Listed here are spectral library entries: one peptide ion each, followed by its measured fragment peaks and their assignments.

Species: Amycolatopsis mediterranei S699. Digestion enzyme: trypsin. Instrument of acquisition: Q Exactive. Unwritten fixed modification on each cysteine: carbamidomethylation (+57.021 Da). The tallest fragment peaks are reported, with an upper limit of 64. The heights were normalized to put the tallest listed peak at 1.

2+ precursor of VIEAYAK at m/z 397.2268
56.05:0.05; 60.05:0.07;
70.07:0.23; 72.08:1.00 imm(V);
84.04:0.05 imm(E-H2O); 84.08:0.11 imm(K-NH3);
86.10:0.96 imm(L/I); 87.06:0.05;
88.04:0.04; 102.06:0.06 imm(E);
105.07:0.05; 110.07:0.16;
115.09:0.09; 120.08:0.05;
129.10:0.15 y1-H2O; 130.09:0.06 y1-NH3;
136.08:0.26 imm(Y); 143.08:0.04;
147.11:0.16 y1; 154.09:0.06;
155.08:0.04; 166.06:0.08;
173.09:0.03 EA-CO internal; 175.12:0.11;
178.05:0.37; 185.16:0.93 a2;
197.13:0.07; 200.14:0.04 y2-H2O;
201.09:0.10 EA internal; 207.93:0.06;
213.16:0.15 b2; 215.14:0.06 IE-CO internal;
218.15:0.22 y2; 223.15:0.08;
234.12:0.09; 235.11:0.03 AY internal;
243.13:0.05 IE internal; 251.15:0.46;
266.16:0.05; 269.16:0.05;
284.12:0.04; 284.17:0.12;
288.19:0.04; 314.17:0.04 IEA internal;
315.18:0.05; 318.14:0.03;
322.19:0.05; 346.14:0.07 EAY-H2O internal;
362.22:0.04; 364.15:0.12 EAY internal;
379.25:0.04; 381.21:0.16 y3;
403.21:0.04; 427.21:0.04;
435.19:0.04 EAYA internal; 452.25:0.14 y4;
459.75:0.04; 515.28:0.05;
516.30:0.05; 540.29:0.04;
563.28:0.13 y5-H2O; 580.29:0.04;
581.29:0.43 y5; 694.37:0.11 y6
Reliability: 99%

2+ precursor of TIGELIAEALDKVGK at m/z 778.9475
129.10:0.08 y1-H2O; 178.05:0.05;
187.07:0.07 GE internal; 187.14:1.00 a2;
204.13:0.27 y2; 215.14:0.40 b2;
272.16:0.21 b3; 300.15:0.28 IGE internal;
303.20:0.06 y3; 303.64:0.06;
373.21:0.05 a4; 383.19:0.17 b4-H2O;
401.20:0.28 b4; 413.24:0.07 IGEL internal;
431.30:0.16 y4; 486.29:0.06 a5;
496.28:0.22 b5-H2O; 514.29:0.17 b5;
546.32:0.06 y5; 608.20:0.05;
609.36:0.07 b6-H2O; 659.40:0.07 y6;
671.88:0.16 y13^2; 730.44:0.26 y7;
859.48:0.30 y8; 930.52:0.86 y9;
1043.60:0.51 y10; 1156.68:0.20 y11;
1342.75:0.35 y13; 1343.73:0.19;
1353.75:0.06 b13
Reliability: 99%

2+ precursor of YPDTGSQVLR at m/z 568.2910
84.04:0.14 imm(Q-NH3); 84.08:0.15;
86.10:0.31 imm(L/I); 102.05:0.11;
110.07:0.11; 119.05:0.03;
120.08:0.12; 129.10:0.18;
130.09:0.04; 136.08:1.00 imm(Y);
136.09:0.04; 141.06:0.03 TG-H2O internal;
141.10:0.04; 143.12:0.15;
147.04:0.05; 147.11:0.05;
157.13:0.05; 158.09:0.04 y1-NH3;
159.08:0.04 TG internal; 173.13:0.04;
175.12:0.24 y1; 178.05:0.13;
185.09:0.12 PD-CO internal; 185.13:0.04;
185.16:0.04; 197.13:0.03;
207.81:0.09; 207.83:0.09;
210.03:0.04; 213.09:0.28 PD internal;
233.13:0.21 a2; 234.12:0.03;
261.12:0.11 b2; 262.12:0.04;
296.12:0.03 PDT-H2O internal; 314.13:0.03 PDT internal;
376.15:0.05 b3; 399.23:0.16;
438.72:0.05; 458.24:0.10;
477.75:0.22 y9-H2O^2; 486.76:0.64 y9^2;
515.33:0.06 y4; 541.34:0.03;
559.28:0.05 precursor-H2O^2; 602.35:0.11 y5;
659.38:0.33 y6; 660.38:0.05;
677.28:0.04; 700.40:0.13;
735.37:0.04; 760.43:0.61 y7;
761.42:0.14; 797.46:0.25;
851.34:0.04; 857.44:0.05 y8-H2O;
873.47:0.03; 875.46:0.73 y8;
972.51:0.27 y9
Reliability: 99%

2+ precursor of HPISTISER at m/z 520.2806
72.08:0.07; 74.06:0.03 imm(T);
83.06:0.01; 84.04:0.03 imm(E-H2O);
84.08:0.07; 86.10:0.12 imm(L/I);
101.07:0.03; 102.06:0.02 imm(E);
110.07:1.00 imm(H); 112.09:0.02 imm(R-NH3);
115.09:0.01; 129.10:0.10;
129.11:0.01 imm(R); 130.09:0.07;
136.08:0.03; 138.07:0.04;
141.06:0.01; 147.11:0.12;
155.08:0.01; 158.09:0.03 y1-NH3;
159.08:0.01; 173.13:0.06;
175.12:0.20 y1; 183.15:0.28 PI-CO internal;
197.13:0.02; 208.26:0.06;
211.14:0.09 PI internal; 218.15:0.02;
223.16:0.01; 235.12:0.29 b2;
251.15:0.02; 287.14:0.01 y2-NH3;
298.18:0.01 PIS internal; 330.19:0.16 b3-H2O;
332.19:0.01; 338.18:0.02;
348.20:0.01 b3; 374.17:0.02 y3-NH3;
391.19:0.02 y3; 399.23:0.01 PIST internal;
420.73:0.09; 451.75:0.02 y8^2;
452.25:0.12; 502.76:0.02;
505.29:0.03; 511.78:0.98;
576.33:0.03; 590.32:0.05;
592.32:0.02; 605.32:0.03 y5;
606.32:0.04; 663.35:0.02;
675.35:0.01; 692.36:0.27 y6;
693.36:0.44; 703.40:0.02;
713.39:0.05; 788.43:0.01;
805.44:0.10 y7; 806.44:0.30;
848.43:0.02; 885.48:0.01;
902.49:0.08 y8; 903.50:0.58
Reliability: 99%

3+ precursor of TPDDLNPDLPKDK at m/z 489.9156
110.07:0.09; 120.08:0.58;
129.10:0.41 y1-H2O; 130.09:0.13 y1-NH3;
143.12:0.08; 145.10:0.34;
147.11:0.18 y1; 157.13:0.08;
171.11:0.22 a2; 173.09:0.17;
175.12:0.34; 185.09:0.17;
187.14:0.59; 199.11:0.11 b2;
201.12:0.10; 213.09:0.47;
215.14:0.28; 226.15:0.25;
244.15:0.10 y4^2; 249.12:0.08;
262.14:0.25 y2; 274.19:0.13;
275.19:0.14; 328.11:0.32 PDD internal;
341.18:0.15 PKD internal; 359.19:0.08;
371.71:0.13; 376.73:0.09;
390.24:0.09 y3; 397.50:0.19;
397.72:0.10 y7-H2O^2; 406.73:0.33 y7^2;
413.20:0.10; 417.24:0.15;
429.16:0.24 b4; 441.20:0.14 PDDL internal;
457.75:0.09; 469.28:0.09 y4-H2O;
483.53:0.12; 483.87:0.16;
487.29:1.00 y4; 514.25:0.09 a5;
524.23:0.10 b5-H2O; 530.33:0.17;
538.21:0.12; 542.24:0.16 b5;
548.29:0.09; 555.24:0.19 PDDLN internal;
600.37:0.39 y5; 638.27:0.18;
656.29:0.43 b6; 659.37:0.26;
665.35:0.14; 666.34:0.10 PDLPKD internal;
715.40:0.24 y6; 742.41:0.20;
764.35:0.19; 765.38:0.10;
767.31:0.09; 793.42:0.10;
794.44:0.09 y7-H2O; 806.41:0.28;
812.45:0.43 y7; 868.37:0.12 b8
Reliability: 99%